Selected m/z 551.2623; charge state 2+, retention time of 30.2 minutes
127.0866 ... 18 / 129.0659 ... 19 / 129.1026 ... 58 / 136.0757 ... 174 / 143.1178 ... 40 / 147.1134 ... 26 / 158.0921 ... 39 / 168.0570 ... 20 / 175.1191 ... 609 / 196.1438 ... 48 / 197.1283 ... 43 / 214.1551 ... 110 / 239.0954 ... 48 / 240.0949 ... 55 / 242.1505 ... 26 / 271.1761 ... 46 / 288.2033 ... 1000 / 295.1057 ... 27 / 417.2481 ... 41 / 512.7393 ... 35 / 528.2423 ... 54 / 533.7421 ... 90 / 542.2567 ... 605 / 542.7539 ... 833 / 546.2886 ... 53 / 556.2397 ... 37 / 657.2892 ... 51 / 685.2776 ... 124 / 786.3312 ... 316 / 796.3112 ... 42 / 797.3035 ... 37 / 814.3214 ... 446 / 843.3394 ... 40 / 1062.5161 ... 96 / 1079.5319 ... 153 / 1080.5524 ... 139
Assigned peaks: 175.1191 is y1 +R, 288.2033 is y2 +I, 417.2481 is y3 +E, 546.2886 is y4 +E, 242.1505 is b2 +QL, 556.2397 is b4 +YE(+21.98), 685.2776 is b5 +E, 814.3214 is b6 +E, 158.0921 is y1-NH3, 271.1761 is y2-NH3, 843.3394 is y6-NH3, 796.3112 is b6-H2O, 797.3035 is b6-NH3, 214.1551 is a2, 528.2423 is a4, 657.2892 is a5, 786.3312 is a6, 542.2567 is precursor-H2O++, 542.7539 is precursor-NH3++, 136.0757 is imm(Y)
Rank 1: QLYEEEIR with a sodium ion in place of a proton (+21.982 Da) (unlocalised)
ID confidence: 0.90
Competing matches: nothing close
Source protein: Keratin, type II cytoskeletal 8 (KRT8, P05787) | Protein's organism: Homo sapiens

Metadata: Sample: Homo sapiens. The sample: extract: immunoprecipitation of PFN1. The proteins had been digested by trypsin. Acquisition details: instrument Q Exactive, fragmentation HCD.